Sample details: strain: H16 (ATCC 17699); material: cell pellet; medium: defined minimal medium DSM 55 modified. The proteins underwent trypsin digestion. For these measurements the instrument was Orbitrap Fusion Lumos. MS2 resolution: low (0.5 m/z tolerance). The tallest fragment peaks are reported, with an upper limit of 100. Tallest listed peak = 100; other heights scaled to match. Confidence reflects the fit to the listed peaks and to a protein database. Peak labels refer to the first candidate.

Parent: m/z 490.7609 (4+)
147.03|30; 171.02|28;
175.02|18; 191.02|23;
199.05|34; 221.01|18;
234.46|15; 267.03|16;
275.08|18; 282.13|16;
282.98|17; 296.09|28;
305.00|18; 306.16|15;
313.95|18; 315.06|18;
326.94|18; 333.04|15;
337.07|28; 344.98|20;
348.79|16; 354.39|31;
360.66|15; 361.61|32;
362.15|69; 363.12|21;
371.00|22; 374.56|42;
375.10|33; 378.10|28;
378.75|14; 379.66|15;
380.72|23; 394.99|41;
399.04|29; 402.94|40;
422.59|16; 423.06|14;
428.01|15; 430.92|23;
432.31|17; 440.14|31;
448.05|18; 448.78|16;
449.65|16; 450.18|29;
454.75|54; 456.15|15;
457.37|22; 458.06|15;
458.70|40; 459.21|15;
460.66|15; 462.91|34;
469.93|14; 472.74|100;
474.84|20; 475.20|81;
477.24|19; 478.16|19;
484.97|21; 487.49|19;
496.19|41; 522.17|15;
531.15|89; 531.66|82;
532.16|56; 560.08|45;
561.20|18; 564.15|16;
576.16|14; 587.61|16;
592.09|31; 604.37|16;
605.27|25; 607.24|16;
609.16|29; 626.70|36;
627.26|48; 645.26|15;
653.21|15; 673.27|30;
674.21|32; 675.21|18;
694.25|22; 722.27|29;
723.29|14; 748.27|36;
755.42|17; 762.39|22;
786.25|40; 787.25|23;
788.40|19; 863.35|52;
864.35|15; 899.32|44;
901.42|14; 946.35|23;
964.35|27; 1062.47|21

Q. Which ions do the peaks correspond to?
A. 147.03 = y1 | 275.08 = y2 | 362.15 = y3 | 475.20 = y4 | 604.37 = y5 | 748.27 = y7 | 374.56 = y7++ | 863.35 = y8 | 432.31 = y8++ | 964.35 = y9 | 531.15 = y10++ | 354.39 = y10+++ | 587.61 = y11++ | 423.06 = b3 | 560.08 = b4 | 786.25 = b6 | 899.32 = b7 | 450.18 = b7++ | 267.03 = a2 | 394.99 = a3 | 673.27 = b5 or y6-H2O | 363.12 = y3 iso1 | 561.20 = b4 iso1 | 787.25 = b6 iso1 | 864.35 = y8 iso1

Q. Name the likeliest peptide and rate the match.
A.
1) M[Oxidation]FQHILLPTDGSELSKK (99%)

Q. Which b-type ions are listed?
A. b3, b4, b6 and b7.

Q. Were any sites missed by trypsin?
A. 1: after K16.

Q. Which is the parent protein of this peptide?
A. Universal stress protein (H16_A2220, Q0K9K4), residues 1 to 17.